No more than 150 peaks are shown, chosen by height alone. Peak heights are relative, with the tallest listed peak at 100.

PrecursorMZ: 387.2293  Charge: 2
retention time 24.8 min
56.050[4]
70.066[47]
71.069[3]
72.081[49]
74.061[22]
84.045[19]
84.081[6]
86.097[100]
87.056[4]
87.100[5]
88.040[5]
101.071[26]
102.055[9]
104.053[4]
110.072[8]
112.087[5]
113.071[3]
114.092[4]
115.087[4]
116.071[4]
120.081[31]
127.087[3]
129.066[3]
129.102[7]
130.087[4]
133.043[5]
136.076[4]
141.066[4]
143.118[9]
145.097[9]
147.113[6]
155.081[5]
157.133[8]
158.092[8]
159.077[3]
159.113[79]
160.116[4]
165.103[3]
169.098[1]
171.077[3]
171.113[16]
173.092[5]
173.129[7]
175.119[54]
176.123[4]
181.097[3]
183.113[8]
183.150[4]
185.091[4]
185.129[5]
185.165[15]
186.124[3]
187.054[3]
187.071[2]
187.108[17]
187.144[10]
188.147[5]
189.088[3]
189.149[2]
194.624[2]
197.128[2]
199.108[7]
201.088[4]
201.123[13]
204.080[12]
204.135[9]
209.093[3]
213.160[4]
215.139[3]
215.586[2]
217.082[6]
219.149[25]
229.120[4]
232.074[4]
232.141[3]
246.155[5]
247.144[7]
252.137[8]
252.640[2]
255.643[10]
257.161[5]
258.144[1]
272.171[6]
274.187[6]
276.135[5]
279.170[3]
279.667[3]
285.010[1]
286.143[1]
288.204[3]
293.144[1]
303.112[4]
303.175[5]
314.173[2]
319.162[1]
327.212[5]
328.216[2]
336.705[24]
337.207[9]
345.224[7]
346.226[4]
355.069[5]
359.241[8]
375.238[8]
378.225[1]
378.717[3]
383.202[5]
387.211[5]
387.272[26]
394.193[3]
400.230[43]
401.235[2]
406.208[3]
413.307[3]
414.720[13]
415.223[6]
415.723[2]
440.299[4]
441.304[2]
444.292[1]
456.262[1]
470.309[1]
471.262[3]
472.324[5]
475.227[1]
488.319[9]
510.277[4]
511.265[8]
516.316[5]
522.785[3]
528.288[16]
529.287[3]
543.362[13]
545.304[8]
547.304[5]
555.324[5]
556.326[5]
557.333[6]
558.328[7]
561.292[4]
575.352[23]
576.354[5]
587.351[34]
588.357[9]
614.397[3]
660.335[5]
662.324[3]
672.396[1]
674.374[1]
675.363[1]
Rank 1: TPSLTVR
Reliability: very strong
Modified residues: none; Elemental formula: C33H60N10O11; Matched intensity: 34%; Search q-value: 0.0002; Precursor neutral mass: 772.444 Da
Ions assigned: 175.119 = y1, 274.187 = y2, 375.238 = y3, 488.319 = y4, 575.352 = y5, 336.705 = y6 2+, 199.108 = b2, 286.143 = b3, 158.092 = y1-NH3, 257.161 = y2-NH3, 470.309 = y4-H2O, 558.328 = y5-NH3, 279.667 = y5-NH3 2+, 181.097 = b2-H2O, 74.061 = a1, 171.113 = a2, 258.144 = a3, 378.225 = precursor-H2O 2+, 378.717 = precursor-NH3 2+, 70.066 = P immonium, 72.081 = V immonium, 86.097 = L/I immonium, 112.087 = R-NH3 immonium, 71.069 = P immonium M+1, 87.100 = L/I immonium M+1, 176.123 = y1 M+1, 337.207 = y6 2+ M+1, 576.354 = y5 M+1

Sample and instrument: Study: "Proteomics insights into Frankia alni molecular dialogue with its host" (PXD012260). The analysed material came from Frankia alni ACN14a. Experimental condition: strain: ACN14a. Cleaved with trypsin. Measurements were performed with Q Exactive as the instrument.